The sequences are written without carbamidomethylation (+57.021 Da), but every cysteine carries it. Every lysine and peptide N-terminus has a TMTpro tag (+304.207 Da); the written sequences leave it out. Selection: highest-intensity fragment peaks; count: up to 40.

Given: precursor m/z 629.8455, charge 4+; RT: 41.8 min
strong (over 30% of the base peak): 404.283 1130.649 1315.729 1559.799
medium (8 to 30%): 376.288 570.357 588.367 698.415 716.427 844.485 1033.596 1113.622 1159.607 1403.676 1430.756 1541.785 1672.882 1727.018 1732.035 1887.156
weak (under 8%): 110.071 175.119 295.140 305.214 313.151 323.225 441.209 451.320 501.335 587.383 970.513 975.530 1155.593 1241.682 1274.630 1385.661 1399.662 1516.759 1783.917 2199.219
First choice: VPSQQIEDGQPPEEAKR
Est. probability: 0.99
Close rivals: none found
Formula: C96[13C]14H180N26[15N]4O36 | Precursor mass error: +0.1 ppm | Bonds covered: 11 of 16 | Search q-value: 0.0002 | Neutral mass: 2515.353 Da | Order not fixed by the main ion series: G9-Q10, P12-K16
Fragment assignments:
175.119  y1
1033.596  y6
1130.649  y7
1315.729  y9
1430.756  y10
1559.799  y11
1672.882  y12
404.283  b1
501.335  b2
588.367  b3
716.427  b4
844.485  b5
1113.622  y7-NH3
1241.682  y8-NH3
1541.785  y11-H2O
1783.917  y13-NH3
570.357  b3-H2O
698.415  b4-H2O
376.288  a1
295.140  PSQ-H2O internal
313.151  PSQ internal
441.209  PSQQ internal
305.214  tag ion

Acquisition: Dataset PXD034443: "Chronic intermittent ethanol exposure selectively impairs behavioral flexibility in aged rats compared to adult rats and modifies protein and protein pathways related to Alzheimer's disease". Source organism: Rattus norvegicus. Enzyme used for proteolysis: trypsin. Note that the instrument was Q Exactive HF.